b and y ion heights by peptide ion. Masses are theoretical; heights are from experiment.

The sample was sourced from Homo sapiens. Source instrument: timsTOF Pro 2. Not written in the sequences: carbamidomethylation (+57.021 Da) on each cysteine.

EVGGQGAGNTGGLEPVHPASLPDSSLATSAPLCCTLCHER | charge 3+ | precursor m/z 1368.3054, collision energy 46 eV
568.226;1000 y8++
673.294;900 y10++
770.343;933 b9
871.390;892 b10
1135.444;450 y8
1345.581;167 y10
1379.668;542 b30++
1503.650;167 y12

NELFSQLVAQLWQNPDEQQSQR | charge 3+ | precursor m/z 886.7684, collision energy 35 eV
244.093;436 b2
357.177;269 b3
390.210;908 y3
494.228;574 y8++
504.245;228 b4
518.268;335 y4
551.250;579 y9++
591.277;472 b5
615.279;655 y10++
646.327;604 y5
708.319;1000 y11++
719.336;264 b6
764.861;548 y12++
775.369;350 y6
828.890;604 y13++
832.420;208 b7
864.408;568 y14++
890.396;690 y7
913.943;711 y15++
931.488;518 b8
987.449;711 y8
1002.525;827 b9
1034.514;477 y17++
1078.030;700 y18++
1101.492;487 y9
1130.584;477 b10
1229.551;442 y10
1243.668;355 b11

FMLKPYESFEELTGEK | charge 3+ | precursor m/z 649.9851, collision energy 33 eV
333.177;740 y3
392.200;827 b3
434.225;387 y4
520.295;121 b4
547.309;486 y5
617.348;549 b5
676.351;601 y6
714.830;705 y12++
778.878;670 y13++
780.411;503 b6
805.394;1000 y7
835.420;636 y14++
900.940;324 y15++
901.421;439 b15++
909.454;491 b7
952.462;699 y8
996.486;416 b8
1039.494;468 y9
1143.554;301 b9
1168.537;543 y10
1272.597;260 b10
1331.600;324 y11
1428.653;439 y12
1556.748;52 y13

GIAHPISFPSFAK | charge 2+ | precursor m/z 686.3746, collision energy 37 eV
365.218;853 y3
379.209;763 b4
476.262;545 b5
549.303;917 y5
589.346;500 b6
696.372;583 y6
783.404;333 y7
823.446;474 b8
896.488;314 y8
920.499;545 b9
993.540;1000 y9
1007.531;442 b10

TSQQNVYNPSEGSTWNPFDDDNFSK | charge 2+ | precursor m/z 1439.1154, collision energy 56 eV
381.213;922 y3
445.204;624 b4
495.256;993 y4
559.247;660 b5
610.283;681 y5
658.315;1000 b6
821.379;646 b7
840.337;511 y7
935.422;993 b8
1032.474;277 b9
1084.458;780 y9
1119.506;567 b10
1198.501;518 y10
1392.603;291 b13
1485.628;688 y12

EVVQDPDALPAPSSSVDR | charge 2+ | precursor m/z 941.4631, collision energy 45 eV
328.187;101 b3
456.245;565 b4
563.278;527 y5
571.272;591 b5
650.310;586 y6
747.363;515 y7
818.400;291 y8
854.389;506 b8
915.453;1000 y9
967.473;625 b9
1028.537;392 y10
1135.563;236 b11
1214.601;236 y12
1311.654;46 y13
1426.681;38 y14

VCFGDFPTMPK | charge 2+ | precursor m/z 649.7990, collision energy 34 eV
260.106;336 b2
375.206;461 y3
476.254;224 y4
573.307;1000 y5
720.375;103 y6
835.402;771 y7
892.423;698 y8
1039.492;604 y9
1199.522;108 y10

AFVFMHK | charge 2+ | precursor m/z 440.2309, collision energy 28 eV
284.172;887 y2
415.212;471 y3
562.281;665 y4
661.349;1000 y5
808.417;312 y6

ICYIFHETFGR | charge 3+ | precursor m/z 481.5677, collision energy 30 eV
373.683;877 y6++
379.209;631 y3
437.185;524 b3
480.257;294 y4
609.299;1000 y5
746.358;652 y6
834.397;417 b6
893.426;481 y7
1006.510;578 y8

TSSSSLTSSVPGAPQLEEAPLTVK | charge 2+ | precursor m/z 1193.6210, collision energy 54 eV
347.229;281 y3
557.366;521 y5
563.267;163 b6
628.403;296 y6
664.315;332 b7
757.445;347 y7
838.379;265 b9
886.488;398 y8
937.447;1000 b10
999.572;377 y9
1034.500;495 b11
1224.683;179 y11
1449.795;393 y14

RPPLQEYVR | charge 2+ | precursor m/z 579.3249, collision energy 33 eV
437.251;796 y3
694.352;581 y5
721.399;1000 b6
807.436;430 y6
884.462;850 b7
904.489;398 y7
1001.541;936 y8

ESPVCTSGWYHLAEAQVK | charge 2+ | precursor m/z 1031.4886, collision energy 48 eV
413.203;944 b4
573.234;645 b5
574.320;327 y5
645.357;1000 y6
758.441;589 y7
761.313;467 b7
895.500;757 y8
1004.414;365 b9
1058.563;804 y9
1388.696;533 y12

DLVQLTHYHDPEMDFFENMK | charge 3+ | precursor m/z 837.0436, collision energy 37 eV
278.153;524 y2
328.187;904 b3
392.196;668 y3
456.245;663 b4
485.753;658 b8++
521.239;535 y4
569.329;203 b5
611.796;732 b10++
644.273;460 y10++
660.323;471 b11++
668.307;123 y5
670.377;305 b6
701.786;353 y11++
724.844;524 b12++
770.316;358 y12++
790.364;551 b13++
807.436;369 b7
815.376;471 y6
851.847;770 y13++
920.377;562 y14++
921.412;770 b15++
930.403;332 y7
970.499;305 b8
970.901;631 y15++
1027.443;1000 y16++
1059.467;701 b17++
1061.443;524 y8
1091.472;358 y17++
1107.558;487 b9
1116.489;460 b18++
1141.006;674 y18++
1182.009;695 b19++
1222.585;449 b10
1287.538;433 y10

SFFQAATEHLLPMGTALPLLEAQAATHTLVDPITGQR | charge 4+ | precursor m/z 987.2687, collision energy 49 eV
360.199;303 y3
382.176;169 b3
461.247;407 y4
510.233;174 b9++
510.235;278 b4
566.775;221 b10++
574.331;149 y5
581.272;266 b5
618.838;233 y11++
623.317;457 b11++
652.309;328 b6
669.362;151 y12++
671.383;816 y6
704.881;226 y13++
737.363;355 b13++
753.357;444 b7
765.874;367 b14++
786.410;174 y7
804.429;176 y15++
816.398;551 b15++
839.947;55 y16++
882.399;159 b8
885.479;385 y8
904.469;437 y17++
908.459;171 b17++
961.010;256 y18++
998.563;216 y9
1017.553;151 y19++
1019.458;179 b9
1066.079;1000 y20++
1099.611;241 y10
1122.621;320 y21++
1132.542;107 b10
1170.109;206 b22++
1236.670;156 y11
1245.626;226 b11
1302.694;52 y25++
1337.717;412 y12
1351.221;169 y26++
1408.754;218 y13
1479.791;189 y14
1702.826;131 b16